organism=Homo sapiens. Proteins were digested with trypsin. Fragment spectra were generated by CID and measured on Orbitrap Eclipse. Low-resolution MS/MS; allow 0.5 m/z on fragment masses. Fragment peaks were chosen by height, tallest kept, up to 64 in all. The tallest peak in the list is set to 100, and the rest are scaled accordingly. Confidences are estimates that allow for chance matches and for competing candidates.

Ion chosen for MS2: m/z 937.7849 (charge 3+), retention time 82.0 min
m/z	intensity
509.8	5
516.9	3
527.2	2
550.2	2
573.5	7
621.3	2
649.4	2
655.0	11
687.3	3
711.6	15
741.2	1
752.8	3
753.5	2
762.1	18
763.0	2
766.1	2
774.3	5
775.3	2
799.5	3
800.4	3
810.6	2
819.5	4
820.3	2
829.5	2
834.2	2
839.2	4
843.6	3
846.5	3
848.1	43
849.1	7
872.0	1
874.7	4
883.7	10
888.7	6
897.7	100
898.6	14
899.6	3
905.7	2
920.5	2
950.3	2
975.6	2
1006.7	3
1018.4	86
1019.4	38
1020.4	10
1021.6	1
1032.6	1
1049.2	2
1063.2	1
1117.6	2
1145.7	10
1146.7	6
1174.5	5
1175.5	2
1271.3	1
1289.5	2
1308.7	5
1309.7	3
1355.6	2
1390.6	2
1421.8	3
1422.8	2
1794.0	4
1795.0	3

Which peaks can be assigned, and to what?
y(4) 527.2, y(5) 687.3, y(6) 774.3, y(8) 1018.4, y(8)(2+) 509.8, y(10) 1174.5, y(11) 1289.5, y(12) 1390.6, b(5) 846.5, b(6) 975.6, b(8) 1145.7, b(9) 1308.7, b(9)(2+) 655.0, b(10) 1421.8, b(10)(2+) 711.6, b(11)(2+) 762.1, b(12)(2+) 819.5, b(13)(2+) 848.1, b(14) 1794.0, b(14)(2+) 897.7, b(14)-H2O(2+) 888.7, y(6) isotope 775.3, y(8) isotope 1019.4, b(8) isotope 1146.7, y(10) isotope 1175.5, b(9) isotope 1309.7, b(10) isotope 1422.8, b(14) isotope 1795.0

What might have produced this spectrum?
1. [TMTpro]-IQSNVEGLYLTDGVPFSC[Carbamidomethyl]C[Carbamidomethyl]NPH (confidence 99%)